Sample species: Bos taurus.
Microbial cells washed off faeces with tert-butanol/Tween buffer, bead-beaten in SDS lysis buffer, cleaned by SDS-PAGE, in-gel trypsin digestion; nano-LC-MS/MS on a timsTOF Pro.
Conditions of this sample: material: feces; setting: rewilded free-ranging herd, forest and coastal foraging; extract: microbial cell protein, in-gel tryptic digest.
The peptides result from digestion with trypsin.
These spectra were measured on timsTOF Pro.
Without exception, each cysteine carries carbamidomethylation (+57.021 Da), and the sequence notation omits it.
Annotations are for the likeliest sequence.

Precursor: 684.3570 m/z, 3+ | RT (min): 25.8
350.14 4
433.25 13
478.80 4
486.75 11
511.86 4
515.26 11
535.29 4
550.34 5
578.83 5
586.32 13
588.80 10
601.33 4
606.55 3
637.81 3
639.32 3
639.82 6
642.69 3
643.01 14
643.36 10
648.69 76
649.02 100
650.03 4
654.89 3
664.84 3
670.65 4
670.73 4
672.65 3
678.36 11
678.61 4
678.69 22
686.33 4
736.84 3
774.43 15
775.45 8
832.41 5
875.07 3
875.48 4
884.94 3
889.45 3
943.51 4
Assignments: [(486.75, "b8^2+"), (515.26, "b9^2+"), (588.80, "b10^2+"), (639.32, "b11^2+"), (639.82, "y12-NH3^2+"), (678.36, "p-H2O^3+"), (678.69, "p-NH3^3+"), (774.43, "y7"), (832.41, "b15^2+"), (875.48, "y8")]
Putative IDs:
1. RKP[+15.9949]VVCSEGFTGETVIQK	0.35
2. other	0.65
Neutral mass: 2050.049 Da